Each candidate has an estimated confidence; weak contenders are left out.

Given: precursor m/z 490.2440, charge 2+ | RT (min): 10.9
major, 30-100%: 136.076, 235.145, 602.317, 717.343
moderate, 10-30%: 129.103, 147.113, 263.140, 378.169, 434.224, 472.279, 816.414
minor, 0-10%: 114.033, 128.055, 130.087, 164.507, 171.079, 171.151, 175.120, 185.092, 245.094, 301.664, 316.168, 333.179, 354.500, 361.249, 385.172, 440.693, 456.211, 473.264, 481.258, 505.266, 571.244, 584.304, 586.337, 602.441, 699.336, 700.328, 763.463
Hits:
#1 YVDPATGEK	secure
Backbone bonds with an ion: 7 of 8
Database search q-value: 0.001
Precursor neutral mass: 978.473 Da
Specificity: one end was not made by the enzyme
Peak annotations:
y1-18	129.103
y1-17	130.087
imm. Y	136.076
y1	147.113
a2	235.145
b2	263.140
y6^2+	301.664
y3	333.179
b3	378.169
internal DPAT	385.172
y4	434.224
internal PATGE	456.211
y5	505.266
y6-18	584.304
y6	602.317
y7-18	699.336
y7-17	700.328
y7	717.343
y8	816.414

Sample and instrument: Sample source (organism): Desulfofundulus sp. TPOSR. Protease: trypsin. Mass spectrometer: Orbitrap Exploris 480. Fragmentation method: HCD.